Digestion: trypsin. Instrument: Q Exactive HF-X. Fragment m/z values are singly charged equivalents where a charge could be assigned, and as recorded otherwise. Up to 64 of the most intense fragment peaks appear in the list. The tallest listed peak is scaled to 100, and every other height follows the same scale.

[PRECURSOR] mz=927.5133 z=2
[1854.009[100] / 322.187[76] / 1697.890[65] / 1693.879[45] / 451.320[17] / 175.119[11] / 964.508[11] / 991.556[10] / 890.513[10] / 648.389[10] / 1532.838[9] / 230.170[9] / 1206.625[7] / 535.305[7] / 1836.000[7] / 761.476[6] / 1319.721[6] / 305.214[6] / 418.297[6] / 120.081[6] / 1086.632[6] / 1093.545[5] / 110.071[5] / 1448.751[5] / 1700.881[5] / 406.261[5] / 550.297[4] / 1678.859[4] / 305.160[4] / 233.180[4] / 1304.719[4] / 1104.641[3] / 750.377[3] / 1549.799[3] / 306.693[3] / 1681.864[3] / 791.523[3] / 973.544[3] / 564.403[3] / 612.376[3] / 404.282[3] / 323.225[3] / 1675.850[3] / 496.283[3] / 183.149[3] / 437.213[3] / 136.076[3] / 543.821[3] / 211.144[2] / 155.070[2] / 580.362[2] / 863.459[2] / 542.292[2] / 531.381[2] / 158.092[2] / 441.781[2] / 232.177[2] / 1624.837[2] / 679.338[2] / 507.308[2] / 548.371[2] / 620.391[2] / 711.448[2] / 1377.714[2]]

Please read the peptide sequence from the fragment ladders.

Taking the precursor at m/z 927.5133 with its charge of 2+, we get a neutral mass of 1853.012 Da.

From the C-terminus, the y series, with water plus one proton (19.018) as its origin:
y1 175.119: +156.101 = R
y2 322.187: +147.068 = F
y3 437.213: +115.026 = D
y4 550.297: +113.084 = L/I
y5 679.338: +129.041 = E
y6 750.377: +71.039 = A
y7 863.459: +113.082 = L/I
y8 964.508: +101.049 = T
y9 1093.545: +129.037 = E
y10 1206.625: +113.080 = L/I
y11 1319.721: +113.096 = L/I
y12 1448.751: +129.030 = E
Mass difference, last y ion to MH+: 405.27 = T with the terminal +304.21

b series | from N-terminus | start H+ (1.007):
b1 406.261: +405.254 = T with the terminal +304.21
b2 535.305: +129.044 = E
b3 648.389: +113.084 = L/I
b4 761.476: +113.087 = L/I
b5 890.513: +129.037 = E
b6 991.556: +101.043 = T
b7 1104.641: +113.085 = L/I
b9 1304.719: +200.078 = a gap that could be A + E
b11 1532.838: +228.119 = a gap that could be D + L/I, or E + V
Taking water and the last b ion from MH+ leaves 303.17 = a gap that could be F + R

Match: [+304.2071]-TELLETIAEIDFR, calculated mass 1853.011 Da. The masses do not tell L from I, so that choice is not read from the ladders.

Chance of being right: 99%
Explained peaks:
175.119 y1
322.187 y2
437.213 y3
550.297 y4
679.338 y5
750.377 y6
863.459 y7
964.508 y8
1093.545 y9
1206.625 y10
1319.721 y11
1448.751 y12
406.261 b1
535.305 b2
648.389 b3
761.476 b4
890.513 b5
991.556 b6
1104.641 b7
1304.719 b9
1532.838 b11
158.092 y1-NH3
305.160 y2-NH3
973.544 b6-H2O
1086.632 b7-H2O
507.308 a2
620.391 a3
1854.009 p
120.081 immonium F
305.214 whole tag